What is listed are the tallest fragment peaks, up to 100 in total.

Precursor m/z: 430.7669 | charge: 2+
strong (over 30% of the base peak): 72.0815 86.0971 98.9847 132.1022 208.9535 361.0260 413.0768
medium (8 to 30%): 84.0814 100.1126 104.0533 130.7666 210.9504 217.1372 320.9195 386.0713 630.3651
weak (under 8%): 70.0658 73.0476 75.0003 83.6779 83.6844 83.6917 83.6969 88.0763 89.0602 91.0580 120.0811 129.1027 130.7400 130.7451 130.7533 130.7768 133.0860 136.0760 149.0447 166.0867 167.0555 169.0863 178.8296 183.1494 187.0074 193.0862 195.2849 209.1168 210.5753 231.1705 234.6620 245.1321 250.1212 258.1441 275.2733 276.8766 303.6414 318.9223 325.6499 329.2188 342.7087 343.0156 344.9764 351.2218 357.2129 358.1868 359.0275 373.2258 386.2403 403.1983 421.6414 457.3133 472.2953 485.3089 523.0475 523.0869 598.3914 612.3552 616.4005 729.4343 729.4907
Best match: MLKVSAVL
Estimated probability: 0.99
Error: -1.0 ppm
Matched intensity: 32%
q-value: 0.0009
Protein's organism: Homo sapiens
Stretches of unproven order: S5-A6
Interpreted peaks:
* 132.1022 = y1
* 86.0971 = imm(L/I)
* 72.0815 = imm(V)
* 630.3651 = b6
* 84.0814 = imm(K-NH3)
* 104.0533 = imm(M)
* 217.1372 = a2
* 386.2403 = int. KVSA
* 616.4005 = y6
* 231.1705 = y2
* 245.1321 = b2
* 612.3552 = b6-H2O
* 729.4343 = b7
* 472.2953 = b4
* 258.1441 = int. VSA
* 598.3914 = y6-H2O
* 729.4907 = y7
* 357.2129 = int. VSAV
* 373.2258 = b3

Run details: Organism: Homo sapiens. Experimental condition: material: lung tumor tissue; clinical group: non-small cell lung carcinoma; extract: MHC class I immunoprecipitation (W6/32), eluted peptides. Data were acquired on peptides that had not been treated with a protease. Spectra from orbitrap.